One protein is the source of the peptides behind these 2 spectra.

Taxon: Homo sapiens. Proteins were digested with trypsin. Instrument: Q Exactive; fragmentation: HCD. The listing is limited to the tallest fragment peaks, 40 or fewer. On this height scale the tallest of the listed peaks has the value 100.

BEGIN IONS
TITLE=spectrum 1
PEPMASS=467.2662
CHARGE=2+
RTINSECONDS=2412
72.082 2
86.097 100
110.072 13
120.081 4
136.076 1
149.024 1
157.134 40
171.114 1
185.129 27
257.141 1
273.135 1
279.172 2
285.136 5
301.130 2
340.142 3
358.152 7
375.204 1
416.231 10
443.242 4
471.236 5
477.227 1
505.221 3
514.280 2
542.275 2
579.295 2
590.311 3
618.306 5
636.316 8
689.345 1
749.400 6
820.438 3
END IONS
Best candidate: LALGYHFL, almost certain
Explained peaks:
279.17,y2
416.23,y3
579.30,y4
636.32,y5
749.40,y6
375.20,y6^2
820.44,y7
185.13,b2
157.13,a2
171.11,internal-LG
257.14,internal-HF-CO
273.14,internal-YH-CO
285.14,internal-HF
301.13,internal-YH
358.15,internal-GYH
471.24,internal-LGYH
505.22,internal-GYHF
86.10,imm(L/I)
110.07,imm(H)
120.08,imm(F)
136.08,imm(Y)

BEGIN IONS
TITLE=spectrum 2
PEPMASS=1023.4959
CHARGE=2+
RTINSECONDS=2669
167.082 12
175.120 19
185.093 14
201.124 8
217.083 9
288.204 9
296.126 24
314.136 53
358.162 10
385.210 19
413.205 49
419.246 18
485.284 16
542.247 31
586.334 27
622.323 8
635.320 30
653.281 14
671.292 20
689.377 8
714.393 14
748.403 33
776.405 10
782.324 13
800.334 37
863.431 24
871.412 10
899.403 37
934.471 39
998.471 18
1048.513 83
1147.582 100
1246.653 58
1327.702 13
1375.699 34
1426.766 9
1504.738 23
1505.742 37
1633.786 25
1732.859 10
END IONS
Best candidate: PSEVEEEVVNADISEMLR, almost certain
Explained peaks:
175.12,y1
288.20,y2
419.25,y3
635.32,y5
748.40,y6
863.43,y7
934.47,y8
1048.51,y9
1147.58,y10
1246.65,y11
1375.70,y12
1504.74,y13
1633.79,y14
1732.86,y15
185.09,b2
314.14,b3
413.21,b4
542.25,b5
671.29,b6
800.33,b7
899.40,b8
998.47,b9
167.08,b2-H2O
296.13,b3-H2O
653.28,b6-H2O
782.32,b7-H2O
385.21,a4
871.41,a8
201.12,internal-IS
217.08,internal-SE
358.16,internal-EVE
1505.74,y13 isotope

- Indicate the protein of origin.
  UV-stimulated scaffold protein A (UVSSA, Q2YD98).

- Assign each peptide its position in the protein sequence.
  LALGYHFL (131-138), PSEVEEEVVNADISEMLR (533-550).

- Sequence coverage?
  Covered residues: 26/709 (4%).